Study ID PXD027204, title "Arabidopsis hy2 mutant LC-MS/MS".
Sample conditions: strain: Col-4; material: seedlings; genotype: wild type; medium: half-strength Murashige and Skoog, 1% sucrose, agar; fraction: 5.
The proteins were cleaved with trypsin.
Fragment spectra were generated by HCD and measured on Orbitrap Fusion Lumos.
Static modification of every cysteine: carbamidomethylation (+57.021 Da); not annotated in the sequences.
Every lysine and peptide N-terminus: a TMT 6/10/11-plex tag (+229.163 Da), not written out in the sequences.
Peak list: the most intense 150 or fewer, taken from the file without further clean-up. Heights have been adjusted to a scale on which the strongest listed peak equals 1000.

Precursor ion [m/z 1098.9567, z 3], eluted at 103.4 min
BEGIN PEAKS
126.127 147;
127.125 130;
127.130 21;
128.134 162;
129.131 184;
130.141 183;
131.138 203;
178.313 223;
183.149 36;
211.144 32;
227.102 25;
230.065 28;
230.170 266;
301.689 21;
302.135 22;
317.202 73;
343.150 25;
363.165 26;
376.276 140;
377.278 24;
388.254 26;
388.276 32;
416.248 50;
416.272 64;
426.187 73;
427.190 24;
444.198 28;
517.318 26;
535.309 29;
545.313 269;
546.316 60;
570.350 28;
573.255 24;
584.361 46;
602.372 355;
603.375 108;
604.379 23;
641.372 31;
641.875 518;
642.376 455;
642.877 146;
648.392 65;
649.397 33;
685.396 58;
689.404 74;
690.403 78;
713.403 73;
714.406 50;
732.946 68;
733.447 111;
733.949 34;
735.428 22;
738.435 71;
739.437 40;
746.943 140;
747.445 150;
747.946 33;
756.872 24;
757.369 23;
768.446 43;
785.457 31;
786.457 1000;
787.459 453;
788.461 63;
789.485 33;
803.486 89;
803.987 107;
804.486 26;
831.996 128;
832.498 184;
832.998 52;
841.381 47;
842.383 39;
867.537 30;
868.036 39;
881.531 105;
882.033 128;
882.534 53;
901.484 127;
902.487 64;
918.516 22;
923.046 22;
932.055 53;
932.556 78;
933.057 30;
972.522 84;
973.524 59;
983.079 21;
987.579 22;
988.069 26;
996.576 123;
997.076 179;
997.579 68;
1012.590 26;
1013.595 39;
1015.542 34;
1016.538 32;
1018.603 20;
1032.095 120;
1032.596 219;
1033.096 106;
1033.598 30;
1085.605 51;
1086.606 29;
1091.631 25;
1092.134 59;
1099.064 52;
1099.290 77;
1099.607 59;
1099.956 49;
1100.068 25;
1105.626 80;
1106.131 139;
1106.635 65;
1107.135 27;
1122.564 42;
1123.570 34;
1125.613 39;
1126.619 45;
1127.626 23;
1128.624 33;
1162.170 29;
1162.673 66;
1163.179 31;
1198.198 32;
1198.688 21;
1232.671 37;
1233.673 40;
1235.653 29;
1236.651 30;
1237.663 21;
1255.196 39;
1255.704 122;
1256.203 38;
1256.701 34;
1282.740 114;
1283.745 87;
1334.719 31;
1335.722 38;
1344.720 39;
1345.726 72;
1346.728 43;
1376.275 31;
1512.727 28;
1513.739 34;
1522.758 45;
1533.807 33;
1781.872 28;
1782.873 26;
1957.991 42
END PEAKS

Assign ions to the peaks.
376.28 (y1), 602.37 (y3), 301.69 (y3^2+), 689.40 (y4), 786.46 (y5), 901.48 (y6), 972.52 (y7), 1085.61 (y8), 1232.67 (y9), 1533.81 (y12), 317.20 (b1), 416.27 (b2), 545.31 (b3), 713.40 (b5), 584.36 (b7^2+), 1282.74 (b8), 641.88 (b8^2+), 690.40 (b9^2+), 746.94 (b10^2+), 803.49 (b11^2+), 832.00 (b12^2+), 881.53 (b13^2+), 932.06 (b14^2+), 996.58 (b15^2+), 1032.10 (b16^2+), 1105.63 (b17^2+), 1162.17 (b18^2+), 1255.20 (b20^2+), 768.45 (y5-18), 738.44 (b10-17^2+), 923.05 (b14-18^2+), 987.58 (b15-18^2+), 388.28 (a2), 517.32 (a3), 183.15 (int(PI-28)), 211.14 (int(PI)), 227.10 (int(EP)), 302.14 (int(TEA)), 230.17 (cleaved tag), 126.13 (reporter), 127.13 (reporter), 127.13 (reporter), 128.13 (reporter), 129.13 (reporter), 130.14 (reporter), 131.14 (reporter), 377.28 (y1 iso1), 546.32 (b3 iso1), 603.38 (y3 iso1), 604.38 (y3 iso2), 642.38 (b8^2+ iso1), 642.88 (b8^2+ iso2), 714.41 (b5 iso1), 747.45 (b10^2+ iso1), 747.95 (b10^2+ iso2), 787.46 (y5 iso1), 788.46 (y5 iso2), 803.99 (b11^2+ iso1), 804.49 (b11^2+ iso2), 832.50 (b12^2+ iso1), 833.00 (b12^2+ iso2), 882.03 (b13^2+ iso1), 882.53 (b13^2+ iso2), 902.49 (y6 iso1), 932.56 (b14^2+ iso1), 933.06 (b14^2+ iso2), 973.52 (y7 iso1), 997.08 (b15^2+ iso1), 997.58 (b15^2+ iso2), 1032.60 (b16^2+ iso1), 1033.10 (b16^2+ iso2), 1033.60 (b16^2+ iso3), 1086.61 (y8 iso1), 1106.13 (b17^2+ iso1), 1106.64 (b17^2+ iso2), 1107.14 (b17^2+ iso3), 1162.67 (b18^2+ iso1), 1163.18 (b18^2+ iso2), 1233.67 (y9 iso1), 1283.75 (b8 iso1)

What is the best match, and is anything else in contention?
SVEPAPKDPILGVTEAFLADPSPEK
ID confidence: confident
Lower-ranked matches: none
Looks chimeric with: YAAISQDSGLVPIVEPEILLDGEHDIDR [z=3] - 535.31 (b3), 648.39 (b4), 735.43 (b5), 841.38 (y7), 1122.56 (b9), 1235.65 (b10), 1334.72 (b11)